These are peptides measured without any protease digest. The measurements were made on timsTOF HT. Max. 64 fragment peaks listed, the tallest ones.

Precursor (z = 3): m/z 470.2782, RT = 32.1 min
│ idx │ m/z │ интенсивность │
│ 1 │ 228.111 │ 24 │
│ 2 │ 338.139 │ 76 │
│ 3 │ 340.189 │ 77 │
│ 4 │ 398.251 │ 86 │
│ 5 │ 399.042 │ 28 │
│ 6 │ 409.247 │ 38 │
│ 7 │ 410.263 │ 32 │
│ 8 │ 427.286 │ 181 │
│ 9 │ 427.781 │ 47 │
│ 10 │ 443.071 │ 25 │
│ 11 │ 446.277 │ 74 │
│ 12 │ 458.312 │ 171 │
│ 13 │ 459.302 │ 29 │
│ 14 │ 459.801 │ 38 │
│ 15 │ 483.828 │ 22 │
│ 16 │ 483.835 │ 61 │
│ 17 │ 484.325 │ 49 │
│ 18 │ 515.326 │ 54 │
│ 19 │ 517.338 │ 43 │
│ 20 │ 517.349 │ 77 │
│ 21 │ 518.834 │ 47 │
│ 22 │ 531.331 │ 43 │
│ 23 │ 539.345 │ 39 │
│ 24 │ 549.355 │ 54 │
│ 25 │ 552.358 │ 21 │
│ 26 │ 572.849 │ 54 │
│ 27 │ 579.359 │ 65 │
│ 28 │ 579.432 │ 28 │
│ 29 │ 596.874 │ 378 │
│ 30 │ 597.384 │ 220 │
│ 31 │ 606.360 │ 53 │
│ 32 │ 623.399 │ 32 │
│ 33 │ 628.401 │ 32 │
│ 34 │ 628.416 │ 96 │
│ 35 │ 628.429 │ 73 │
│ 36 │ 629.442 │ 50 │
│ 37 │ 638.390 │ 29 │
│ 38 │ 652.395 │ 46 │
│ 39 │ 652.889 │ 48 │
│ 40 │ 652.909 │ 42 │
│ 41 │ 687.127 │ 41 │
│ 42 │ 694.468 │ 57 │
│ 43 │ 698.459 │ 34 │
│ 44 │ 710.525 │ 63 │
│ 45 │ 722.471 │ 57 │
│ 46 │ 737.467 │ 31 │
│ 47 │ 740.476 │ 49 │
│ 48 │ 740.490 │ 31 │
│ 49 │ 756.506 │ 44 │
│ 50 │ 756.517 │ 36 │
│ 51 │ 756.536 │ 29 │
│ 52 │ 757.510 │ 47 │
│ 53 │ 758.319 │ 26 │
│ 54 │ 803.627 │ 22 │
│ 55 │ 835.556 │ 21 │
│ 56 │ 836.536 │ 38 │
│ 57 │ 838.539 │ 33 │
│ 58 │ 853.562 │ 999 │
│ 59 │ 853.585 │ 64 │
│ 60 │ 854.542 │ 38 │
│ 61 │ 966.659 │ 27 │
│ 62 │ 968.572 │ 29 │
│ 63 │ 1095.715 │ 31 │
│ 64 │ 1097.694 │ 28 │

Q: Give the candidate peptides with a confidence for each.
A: SEPEIPKGIRAVL 0.99

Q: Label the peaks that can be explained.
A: 340.19 is internal PEI; 398.25 is y11^3; 427.29 is y8^2; 458.31 is y4; 483.83 is y9^2; 539.35 is y10-H2O^2; 596.87 is y11^2; 623.40 is internal PKGIRA; 628.42 is y6; 652.40 is y12-H2O^2; 652.89 is y12-NH3^2; 756.51 is y7; 836.54 is y8-NH3; 853.56 is y8; 966.66 is y9